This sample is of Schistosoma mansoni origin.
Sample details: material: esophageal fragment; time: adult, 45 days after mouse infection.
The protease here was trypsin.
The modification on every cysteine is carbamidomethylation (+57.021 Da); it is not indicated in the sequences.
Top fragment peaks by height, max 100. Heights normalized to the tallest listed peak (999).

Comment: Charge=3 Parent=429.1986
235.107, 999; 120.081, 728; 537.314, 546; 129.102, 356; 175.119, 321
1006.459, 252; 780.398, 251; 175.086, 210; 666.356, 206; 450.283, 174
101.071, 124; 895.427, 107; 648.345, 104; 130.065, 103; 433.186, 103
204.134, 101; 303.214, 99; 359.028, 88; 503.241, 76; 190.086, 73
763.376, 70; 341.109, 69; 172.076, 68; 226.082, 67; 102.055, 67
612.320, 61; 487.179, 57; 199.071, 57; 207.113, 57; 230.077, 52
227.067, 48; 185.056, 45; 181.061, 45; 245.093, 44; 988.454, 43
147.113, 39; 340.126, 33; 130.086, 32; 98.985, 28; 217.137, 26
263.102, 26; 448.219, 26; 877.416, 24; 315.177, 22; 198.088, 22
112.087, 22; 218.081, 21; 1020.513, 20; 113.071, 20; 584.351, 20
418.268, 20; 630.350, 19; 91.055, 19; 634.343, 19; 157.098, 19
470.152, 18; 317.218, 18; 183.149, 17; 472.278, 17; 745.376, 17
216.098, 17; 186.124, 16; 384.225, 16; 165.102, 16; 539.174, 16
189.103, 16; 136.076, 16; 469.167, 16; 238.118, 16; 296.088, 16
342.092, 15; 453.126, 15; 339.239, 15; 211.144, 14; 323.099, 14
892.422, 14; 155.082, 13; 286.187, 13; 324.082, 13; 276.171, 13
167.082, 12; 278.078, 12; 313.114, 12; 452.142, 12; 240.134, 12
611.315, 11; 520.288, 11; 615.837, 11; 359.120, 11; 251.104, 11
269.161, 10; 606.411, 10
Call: DFQDNESFKR
Certainty: 99%
Mass error: +0.4 ppm
Matched intensity: 66%
Bonds covered: 8 of 9
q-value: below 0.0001
Protein: Tetraspanin (G4VS95)
Location: 180-189
Taxon: Schistosoma mansoni
Precursor neutral mass: 1284.574 Da
Order not shown by the fragments: D1-F2
Annotation:
  175.119 y1
  303.214 y2
  450.283 y3
  537.314 y4
  269.161 y4^2
  666.356 y5
  780.398 y6
  895.427 y7
  448.219 y7^2
  263.102 b2
  286.187 y2-NH3
  520.288 y4-NH3
  648.345 y5-H2O
  763.376 y6-NH3
  877.416 y7-H2O
  1006.459 y8-NH3
  503.241 y8-H2O^2
  245.093 b2-H2O
  235.107 a2
  230.077 int(DN)
  276.171 int(FK)
  341.109 int(DNE-H2O)
  359.120 int(DNE)
  487.179 int(QDNE)
  101.071 imm. Q
  102.055 imm. E
  112.087 imm. R-NH3
  120.081 imm. F
Probable co-eluting peptide: VPSAKPIKEESETIGK (4+), giving y1 147.113, y2 204.134, y3 317.218, y4 418.268, y6 634.343, y8 892.422, y9 1020.513